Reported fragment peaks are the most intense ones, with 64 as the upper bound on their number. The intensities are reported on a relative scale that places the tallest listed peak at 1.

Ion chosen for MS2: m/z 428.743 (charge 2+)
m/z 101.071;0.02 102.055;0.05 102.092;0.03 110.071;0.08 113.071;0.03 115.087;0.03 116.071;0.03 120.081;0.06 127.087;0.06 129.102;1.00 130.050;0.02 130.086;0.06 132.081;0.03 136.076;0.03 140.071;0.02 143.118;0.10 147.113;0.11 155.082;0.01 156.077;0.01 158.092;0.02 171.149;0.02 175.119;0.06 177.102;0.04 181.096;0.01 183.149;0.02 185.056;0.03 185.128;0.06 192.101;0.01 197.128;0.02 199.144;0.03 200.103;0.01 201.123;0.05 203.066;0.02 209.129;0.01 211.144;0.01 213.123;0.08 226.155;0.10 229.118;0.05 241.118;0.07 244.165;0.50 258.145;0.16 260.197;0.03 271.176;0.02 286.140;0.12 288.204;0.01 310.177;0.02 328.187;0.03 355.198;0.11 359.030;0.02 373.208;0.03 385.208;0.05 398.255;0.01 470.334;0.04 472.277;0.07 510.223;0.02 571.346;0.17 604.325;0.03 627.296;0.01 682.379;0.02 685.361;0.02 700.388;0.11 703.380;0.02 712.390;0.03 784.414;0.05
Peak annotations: 147.113 -> y1; 244.165 -> y2; 373.208 -> y3; 472.277 -> y4; 571.346 -> y5; 700.388 -> y6; 286.140 -> b2; 385.208 -> b3; 130.086 -> y1-NH3; 226.155 -> y2-H2O; 355.198 -> y3-H2O; 682.379 -> y6-H2O; 129.102 -> a1; 258.145 -> a2; 171.149 -> VV-CO internal; 199.144 -> VV internal; 201.123 -> EV-CO internal; 229.118 -> EV internal; 310.177 -> EVV-H2O internal; 328.187 -> EVV internal; 102.055 -> imm(E)
Rank 1: [Carbamidomethyl]-VEVVEPK
Confidence in the match: good, 90%
Modifications: carbamidomethylation on the N-terminus
Molecular formula: C38H65N9O13
Matched intensity: 69%
Bond coverage: 6 of 6
Residues the ladder does not order: none

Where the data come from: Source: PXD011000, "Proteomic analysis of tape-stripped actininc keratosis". Taxon: Homo sapiens. Recorded for this sample: material: skin stratum corneum (tape strip); clinical group: actinic keratosis lesion. The enzyme used for digestion was trypsin. The mass spectrometer used was Q Exactive, with HCD as the fragmentation method.